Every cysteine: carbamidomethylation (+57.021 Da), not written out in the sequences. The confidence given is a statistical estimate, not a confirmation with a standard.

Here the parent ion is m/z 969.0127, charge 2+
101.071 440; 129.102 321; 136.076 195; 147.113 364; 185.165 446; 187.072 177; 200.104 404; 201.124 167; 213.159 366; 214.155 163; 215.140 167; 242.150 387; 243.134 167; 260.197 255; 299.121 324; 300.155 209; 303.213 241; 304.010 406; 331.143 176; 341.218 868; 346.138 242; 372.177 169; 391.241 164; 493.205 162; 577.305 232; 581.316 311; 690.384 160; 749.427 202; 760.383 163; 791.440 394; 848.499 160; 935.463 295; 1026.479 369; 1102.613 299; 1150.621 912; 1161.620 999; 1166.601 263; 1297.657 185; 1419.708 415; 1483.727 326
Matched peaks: imm. Q = 101.071; y1-H2O = 129.102; imm. Y = 136.076; y1 = 147.113; a2 = 185.165; b2 = 213.159; y2 = 260.197; int. LGE = 300.155; b3 = 341.218; y3 = 391.241; y5 = 577.305; y6 = 690.384; y7 = 791.440; y10 = 1150.621; y11 = 1297.657; y13 = 1483.727
Best hit: VLQLGEM[+15.9949]PYVTLADMLK (confidence 99%)
Mods: oxidation on M7; Formula: C87H145N19O26S2; Calculated mass: 1936.0050 Da; Precursor error: +3.0 ppm; Cleavages seen: 11 of 16; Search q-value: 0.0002; Protein match: Ferritin-like protein (napA, A0AAI8MLH8); Organism: Helicobacter cinaedi; Order taken from the database: V1-L2, G5-E6, P8-V10, A13-D14

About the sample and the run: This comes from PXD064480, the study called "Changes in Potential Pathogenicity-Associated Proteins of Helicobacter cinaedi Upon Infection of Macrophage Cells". Sample species: Helicobacter cinaedi CCUG 18818 = ATCC BAA-847. The sample: strain: ATCC BAA-847. The peptides result from digestion with trypsin. The mass spectrometer used for acquisition was Q Exactive HF.